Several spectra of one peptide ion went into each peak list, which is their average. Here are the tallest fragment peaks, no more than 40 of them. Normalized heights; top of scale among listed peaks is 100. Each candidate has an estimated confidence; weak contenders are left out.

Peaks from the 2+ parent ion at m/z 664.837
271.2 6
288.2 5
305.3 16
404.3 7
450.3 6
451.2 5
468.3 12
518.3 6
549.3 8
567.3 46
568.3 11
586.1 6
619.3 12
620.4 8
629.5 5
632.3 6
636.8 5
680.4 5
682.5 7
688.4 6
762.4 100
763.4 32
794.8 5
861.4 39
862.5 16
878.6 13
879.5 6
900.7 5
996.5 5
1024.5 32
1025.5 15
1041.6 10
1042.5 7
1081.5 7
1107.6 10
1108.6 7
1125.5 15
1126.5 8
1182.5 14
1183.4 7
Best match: MRYPVDVYTGK
ID confidence: 0.99
PTMs: none | Chemical formula: C60H93N15O17S | Protein's organism: Escherichia coli
Annotation:
b6: 762.4
y5: 567.3
b7: 861.4
b6 isotope: 763.4
b8: 1024.5
b7 isotope: 862.5
y3: 305.3
b9: 1125.5
b8 isotope: 1025.5
b10: 1182.5
y8: 878.6
a5: 619.3
y4: 468.3
y5 isotope: 568.3
b9-H2O: 1107.6
y9: 1041.6
y5-H2O: 549.3
b9 isotope: 1126.5
b10 isotope: 1183.4
y9 isotope: 1042.5
y6: 682.5
y4-H2O: 450.3
b2-NH3: 271.2
y8 isotope: 879.5
b5-H2O: 629.5
a8: 996.5

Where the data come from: This sample is of Escherichia coli origin. The spectra were recorded with CID fragmentation. Fragments were measured at unit resolution, so match them within 0.5 m/z.